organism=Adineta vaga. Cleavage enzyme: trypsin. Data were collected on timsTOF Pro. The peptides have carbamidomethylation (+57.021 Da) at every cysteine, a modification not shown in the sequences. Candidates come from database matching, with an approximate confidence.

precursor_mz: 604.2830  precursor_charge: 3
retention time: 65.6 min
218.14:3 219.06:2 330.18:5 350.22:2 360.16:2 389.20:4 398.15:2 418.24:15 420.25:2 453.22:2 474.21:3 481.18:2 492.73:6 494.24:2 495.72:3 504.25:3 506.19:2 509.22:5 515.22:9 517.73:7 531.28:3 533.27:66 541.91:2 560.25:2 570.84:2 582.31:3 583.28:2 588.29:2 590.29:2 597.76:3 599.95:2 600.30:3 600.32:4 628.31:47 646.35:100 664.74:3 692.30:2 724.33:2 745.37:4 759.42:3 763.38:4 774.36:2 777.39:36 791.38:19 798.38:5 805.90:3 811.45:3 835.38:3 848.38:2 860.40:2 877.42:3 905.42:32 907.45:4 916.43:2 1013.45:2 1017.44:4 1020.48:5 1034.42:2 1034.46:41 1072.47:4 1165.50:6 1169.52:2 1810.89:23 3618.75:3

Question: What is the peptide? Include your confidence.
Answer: VHYDIYNEMLDAATR
Estimated confidence: almost certain, 99%
Also possible: none

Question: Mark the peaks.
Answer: y3-NH3 (330.18), internal-MLD (360.16), y7++ (389.20), y4 (418.24), b7++ (453.22), b8-NH3++ (509.22), b4 (515.22), b8++ (517.73), y5 (533.27), y10-H2O++ (583.28), a5 (600.32), b5 (628.31), y6 (646.35), a6 (763.38), y7 (777.39), b6 (791.38), a7 (877.42), b7 (905.42), b8-NH3 (1017.44), y9 (1020.48), b8 (1034.46), b9 (1165.50)

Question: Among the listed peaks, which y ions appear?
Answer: y4, y5, y6, y7 and y9.

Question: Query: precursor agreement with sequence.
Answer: The m/z should be 604.2858 in theory, so the error is -4.6 ppm.